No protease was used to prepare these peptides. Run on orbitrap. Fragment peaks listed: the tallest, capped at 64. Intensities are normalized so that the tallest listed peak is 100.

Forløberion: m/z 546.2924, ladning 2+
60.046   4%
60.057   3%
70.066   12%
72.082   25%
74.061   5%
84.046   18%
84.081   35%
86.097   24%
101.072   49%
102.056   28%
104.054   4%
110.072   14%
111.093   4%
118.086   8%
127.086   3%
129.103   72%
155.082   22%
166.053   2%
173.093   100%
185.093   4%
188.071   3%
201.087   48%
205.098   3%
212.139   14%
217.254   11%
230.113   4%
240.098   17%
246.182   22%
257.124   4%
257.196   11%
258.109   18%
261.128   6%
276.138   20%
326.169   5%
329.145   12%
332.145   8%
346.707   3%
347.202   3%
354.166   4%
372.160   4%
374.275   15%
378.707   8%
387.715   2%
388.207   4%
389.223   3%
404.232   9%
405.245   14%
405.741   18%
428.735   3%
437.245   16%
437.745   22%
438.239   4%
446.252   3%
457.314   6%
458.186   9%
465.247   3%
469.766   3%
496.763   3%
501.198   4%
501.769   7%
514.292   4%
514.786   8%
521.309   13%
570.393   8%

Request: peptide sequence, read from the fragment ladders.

Precursor m/z = 546.2924, charge = 2+, neutral mass = 1090.570 Da.

y ions in order from the C-terminus, measured from water plus a proton (19.018):
y1 118.086: +99.068 = V
y2 246.182: +128.096 = K
y3 374.275: +128.093 = K
y4 521.309: +147.034 = M(+15.99)
Mass difference, last y ion to MH+: 570.27 = a gap, left open

b series, read from the N-terminus, starting from a proton (1.007):
b2 201.087: +200.080 = possibly A + E, or C + P
b3 329.145: +128.058 = Q
b4 458.186: +129.041 = E

Across the two ladders, b 458.186 to the complement of y 521.309: 113.09 = L/I

Sequence with mass gaps: <200.080>QELM(+15.99)KKV. L is written for L/I.

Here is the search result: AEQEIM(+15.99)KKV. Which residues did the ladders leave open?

200.080 = AE (calculated 200.080)
Peptide mass: 1090.569 Da (calculated).

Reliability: 99%
Fragment assignments:
ion	m/z
immonium V	72.082
immonium E-H2O	84.046
immonium K-NH3	84.081
immonium L/I	86.097
immonium Q	101.072
immonium E	102.056
immonium M	104.054
y1	118.086
a2	173.093
b2	201.087
y2	246.182
b3	329.145
y3	374.275
IM(+15.99)K internal	389.223
M(+15.99)KK internal	404.232
y7-H2O^2	437.245
y7^2	446.252
y4-CH4SO	457.314
b4	458.186
y8-H2O^2	501.769
precursor-CH4SO^2	514.292
y4	521.309
y5-CH4SO	570.393